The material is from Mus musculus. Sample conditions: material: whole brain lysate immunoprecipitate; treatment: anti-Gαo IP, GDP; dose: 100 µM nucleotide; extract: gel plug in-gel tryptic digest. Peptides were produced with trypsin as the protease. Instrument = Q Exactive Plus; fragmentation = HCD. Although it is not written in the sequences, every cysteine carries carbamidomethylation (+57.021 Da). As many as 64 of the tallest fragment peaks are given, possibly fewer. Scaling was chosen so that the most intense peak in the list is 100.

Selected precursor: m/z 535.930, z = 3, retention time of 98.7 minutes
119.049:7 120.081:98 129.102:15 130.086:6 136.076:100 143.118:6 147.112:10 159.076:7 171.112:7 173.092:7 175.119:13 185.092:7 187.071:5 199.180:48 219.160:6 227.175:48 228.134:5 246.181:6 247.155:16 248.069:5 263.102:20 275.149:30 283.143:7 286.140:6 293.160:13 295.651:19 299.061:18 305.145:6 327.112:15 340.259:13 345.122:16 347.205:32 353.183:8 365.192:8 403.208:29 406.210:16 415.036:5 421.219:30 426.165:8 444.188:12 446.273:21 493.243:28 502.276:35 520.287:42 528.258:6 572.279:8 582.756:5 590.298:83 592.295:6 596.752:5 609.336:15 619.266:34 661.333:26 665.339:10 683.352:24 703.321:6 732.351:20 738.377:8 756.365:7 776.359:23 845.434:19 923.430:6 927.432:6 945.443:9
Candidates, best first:
  [+42.0106]-LHQVYFDAPSCVK	0.80
Identified fragments: immonium Y (136.076); immonium F (120.081); y5 (590.298); b4 (520.287); b4-H2O (502.276); b3 (421.219); b2-H2O (275.149); b3-H2O (403.208); y4 (493.243); y6 (661.333); b5 (683.352); y7 (776.359); internal FD (263.102); y5++ (295.651); internal PSC (345.122); y3 (406.210); y1-H2O (129.102); internal PSC-H2O (327.112); b2 (293.160); internal PSCV (444.188); b5-H2O (665.339); y1 (147.112); b7 (945.443); internal HQV (365.192); internal YFD (426.165); y5-H2O (572.279); internal DA-CO (159.076); internal PS (185.092); b7-H2O (927.432); y8 (923.430); internal HQVY (528.258); y2 (246.181); y1-NH3 (130.086); internal DA (187.071); internal SC (248.069); internal QV (228.134)